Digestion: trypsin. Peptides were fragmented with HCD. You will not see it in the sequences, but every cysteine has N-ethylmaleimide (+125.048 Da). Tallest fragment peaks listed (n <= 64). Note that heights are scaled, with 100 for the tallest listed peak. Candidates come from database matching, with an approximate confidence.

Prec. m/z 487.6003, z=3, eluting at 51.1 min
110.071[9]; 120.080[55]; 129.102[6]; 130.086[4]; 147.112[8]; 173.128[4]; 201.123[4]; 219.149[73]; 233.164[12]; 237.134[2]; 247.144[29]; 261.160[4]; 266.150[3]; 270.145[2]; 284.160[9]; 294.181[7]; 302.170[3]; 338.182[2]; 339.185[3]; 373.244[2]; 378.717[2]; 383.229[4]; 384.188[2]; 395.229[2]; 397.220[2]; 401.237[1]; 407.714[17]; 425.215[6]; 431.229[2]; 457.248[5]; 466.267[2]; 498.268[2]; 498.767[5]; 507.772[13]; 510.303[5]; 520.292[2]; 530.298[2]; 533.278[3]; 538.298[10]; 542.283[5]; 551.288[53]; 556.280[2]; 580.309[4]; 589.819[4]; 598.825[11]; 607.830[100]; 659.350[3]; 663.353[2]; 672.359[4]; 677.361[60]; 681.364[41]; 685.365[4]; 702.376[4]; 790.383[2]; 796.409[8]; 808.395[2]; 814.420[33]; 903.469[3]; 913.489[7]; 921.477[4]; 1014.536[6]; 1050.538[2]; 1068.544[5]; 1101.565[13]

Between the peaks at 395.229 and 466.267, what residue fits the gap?
Observed 71.038, residue mass 71.037, matched to alanine (A).

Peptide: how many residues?
The peptide has 13 residues.

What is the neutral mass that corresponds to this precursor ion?
A neutral mass of 1459.779 Da follows from (m/z − 1.00728) × 3.

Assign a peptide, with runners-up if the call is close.
VFLSTVHPNATFK, probability 99%

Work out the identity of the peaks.
m/z 110.071: immonium H
m/z 120.080: immonium F
m/z 129.102: y1-H2O
m/z 130.086: y1-NH3
m/z 147.112: y1
m/z 173.128: internal LS-CO
m/z 201.123: internal LS
m/z 219.149: a2
m/z 233.164: internal FL-CO
m/z 237.134: internal VH
m/z 247.144: b2
m/z 261.160: internal FL
m/z 284.160: internal LST-H2O
m/z 294.181: y2
m/z 302.170: internal LST
m/z 338.182: internal TVH
m/z 339.185: y6(2+)
m/z 384.188: internal PNAT
m/z 395.229: y3
m/z 401.237: internal LSTV
m/z 407.714: y7(2+)
m/z 425.215: internal STVH
m/z 457.248: y8(2+)
m/z 466.267: y4
m/z 498.268: b9(2+)
m/z 498.767: y9-H2O(2+)
m/z 507.772: y9(2+)
m/z 530.298: b5-H2O
m/z 542.283: y10-H2O(2+)
m/z 551.288: y10(2+)
m/z 580.309: y5
m/z 598.825: y11-H2O(2+)
m/z 607.830: y11(2+)
m/z 659.350: y6-H2O
m/z 672.359: y12-H2O(2+)
m/z 677.361: y6
m/z 681.364: y12(2+)
m/z 796.409: y7-H2O
m/z 814.420: y7
m/z 913.489: y8
m/z 1014.536: y9
m/z 1101.565: y10

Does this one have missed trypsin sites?
The peptide contains none.

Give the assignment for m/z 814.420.
The signal at m/z 814.420 corresponds to y7, namely the last 7 residues (HPNATFK), charge 1+.